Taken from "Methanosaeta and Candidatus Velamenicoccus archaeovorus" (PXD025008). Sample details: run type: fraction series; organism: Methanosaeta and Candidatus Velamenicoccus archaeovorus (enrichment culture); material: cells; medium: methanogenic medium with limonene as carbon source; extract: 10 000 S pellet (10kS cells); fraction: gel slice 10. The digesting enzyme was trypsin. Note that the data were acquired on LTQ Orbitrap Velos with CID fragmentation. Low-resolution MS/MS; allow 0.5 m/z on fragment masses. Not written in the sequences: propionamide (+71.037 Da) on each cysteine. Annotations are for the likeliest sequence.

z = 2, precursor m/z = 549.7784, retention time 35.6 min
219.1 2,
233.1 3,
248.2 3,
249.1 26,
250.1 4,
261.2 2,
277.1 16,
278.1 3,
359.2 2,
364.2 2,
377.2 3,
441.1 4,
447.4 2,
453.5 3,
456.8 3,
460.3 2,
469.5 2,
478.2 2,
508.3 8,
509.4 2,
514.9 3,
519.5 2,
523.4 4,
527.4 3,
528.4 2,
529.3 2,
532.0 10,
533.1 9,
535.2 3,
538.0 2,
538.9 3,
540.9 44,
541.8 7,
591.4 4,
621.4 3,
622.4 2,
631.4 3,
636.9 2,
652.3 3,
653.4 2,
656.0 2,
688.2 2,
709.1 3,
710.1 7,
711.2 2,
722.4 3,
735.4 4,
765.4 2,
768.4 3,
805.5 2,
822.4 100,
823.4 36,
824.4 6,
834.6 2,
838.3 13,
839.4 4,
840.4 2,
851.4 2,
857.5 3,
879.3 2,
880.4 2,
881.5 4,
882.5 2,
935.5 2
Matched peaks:
* 248.2 = y2+ +TK
* 377.2 = y3+ +E
* 508.3 = y4+ +M
* 621.4 = y5+ +L
* 735.4 = y6+ +N
* 822.4 = y7+ +S
* 277.1 = b2+ +YI
* 364.2 = b3+ +S
* 591.4 = b5+ +NL
* 722.4 = b6+ +M
* 851.4 = b7+ +E
* 249.1 = a2+
* 540.9 = precursor-H2O++
* 509.4 = y4+ M+1
* 823.4 = y7+ M+1
Peptide candidates:
  YISNLMETK | high, 99%
Elemental formula: C48H79N11O16S; Calculated mass: 1097.5427 Da; Matched intensity: 62%; Backbone bonds with an ion: 6 of 8; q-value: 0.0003